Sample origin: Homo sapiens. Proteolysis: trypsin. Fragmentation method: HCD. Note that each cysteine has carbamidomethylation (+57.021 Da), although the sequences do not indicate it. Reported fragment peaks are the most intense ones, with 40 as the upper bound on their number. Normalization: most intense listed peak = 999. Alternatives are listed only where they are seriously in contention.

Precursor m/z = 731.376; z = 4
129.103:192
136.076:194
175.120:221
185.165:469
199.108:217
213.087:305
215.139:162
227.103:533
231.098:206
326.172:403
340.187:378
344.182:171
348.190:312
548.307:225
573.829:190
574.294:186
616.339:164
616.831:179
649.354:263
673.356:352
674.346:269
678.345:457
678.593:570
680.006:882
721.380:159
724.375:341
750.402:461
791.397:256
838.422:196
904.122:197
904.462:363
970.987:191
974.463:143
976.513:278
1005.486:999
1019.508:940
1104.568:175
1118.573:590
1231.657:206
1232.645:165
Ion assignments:
y1 +R	175.120
y6	724.375
y7 +N	838.422
y16++	970.987
y17++ +P	1019.508
y17+++	680.006
y19++ +AV	1104.568
y23+++	904.122
y23++++	678.345
a2	185.165
int(VPE)	326.172
int(PEL)	340.187
int(PELYAV)	673.356
imm Y	136.076
y23++++ 13C	678.593
y23+++ 13C	904.462
Interpretation: LVPELYAVPPNKVDEEYKNPHTVDR - very likely, 90%
Explained intensity: 48%
Cleavages seen: 7 of 24
Protein match: Phosphorylase b kinase regulatory subunit alpha, liver isoform (PHKA2, P46019)
Residues: 368-392
Organism: Homo sapiens
Residues whose order the peaks leave open: L1-V2, P3-Y6, A7-V8, P10-K18, P20-D24